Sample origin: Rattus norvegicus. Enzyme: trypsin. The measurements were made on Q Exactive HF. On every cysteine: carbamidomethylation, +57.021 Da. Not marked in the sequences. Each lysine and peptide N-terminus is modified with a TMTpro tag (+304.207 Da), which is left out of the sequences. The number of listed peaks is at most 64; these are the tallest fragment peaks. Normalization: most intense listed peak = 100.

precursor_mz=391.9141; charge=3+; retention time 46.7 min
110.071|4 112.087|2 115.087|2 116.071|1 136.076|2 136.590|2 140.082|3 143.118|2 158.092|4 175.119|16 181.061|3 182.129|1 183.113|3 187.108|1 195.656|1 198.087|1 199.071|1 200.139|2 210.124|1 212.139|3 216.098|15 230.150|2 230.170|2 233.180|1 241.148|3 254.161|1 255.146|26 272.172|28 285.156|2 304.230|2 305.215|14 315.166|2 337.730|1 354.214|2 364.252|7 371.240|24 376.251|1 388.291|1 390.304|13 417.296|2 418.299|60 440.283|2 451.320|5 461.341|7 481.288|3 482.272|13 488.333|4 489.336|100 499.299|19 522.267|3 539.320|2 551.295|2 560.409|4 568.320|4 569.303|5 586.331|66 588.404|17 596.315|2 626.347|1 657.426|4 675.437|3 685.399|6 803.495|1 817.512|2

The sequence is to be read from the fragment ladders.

Precursor (3+) at m/z 391.9141: neutral mass 1172.720 Da.

Take water plus a proton (19.018) as the start and read the y series from the C-terminus:
y1 175.119: +156.101 = R
y2 272.172: +97.053 = P
y3 371.240: +99.068 = V
y4 499.299: +128.059 = Q
y5 586.331: +87.032 = S
y6 685.399: +99.068 = V
From the last y ion to the whole peptide (MH+): 488.33 = possibly A + L/I, after taking off the terminal +304.21

The b ions, taken from the N-terminus, build up from a proton (1.007):
b1 418.299: +417.292 = L/I with the terminal +304.21
b2 489.336: +71.037 = A
b3 588.404: +99.068 = V
b4 675.437: +87.033 = S
b5 803.495: +128.058 = Q
End of the b ladder to MH+ - H2O: 352.22 = a gap of unknown composition

The matched peptide is LAVSQVPR, calculated mass 1172.720 Da. The ladders do not distinguish L from I.

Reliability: very high, 99%
Identified fragments: 175.12 [y1] | 272.17 [y2] | 136.59 [y2++] | 371.24 [y3] | 499.30 [y4] | 586.33 [y5] | 685.40 [y6] | 418.30 [b1] | 489.34 [b2] | 588.40 [b3] | 675.44 [b4] | 803.50 [b5] | 158.09 [y1-NH3] | 254.16 [y2-H2O] | 255.15 [y2-NH3] | 354.21 [y3-NH3] | 481.29 [y4-H2O] | 482.27 [y4-NH3] | 568.32 [y5-H2O] | 569.30 [y5-NH3] | 285.16 [y5-NH3++] | 657.43 [b4-H2O] | 390.30 [a1] | 461.34 [a2] | 560.41 [a3] | 187.11 [int. VS] | 198.09 [int. SQ-H2O] | 216.10 [int. SQ] | 315.17 [int. VSQ] | 112.09 [immonium R-NH3] | 305.22 [cleaved tag]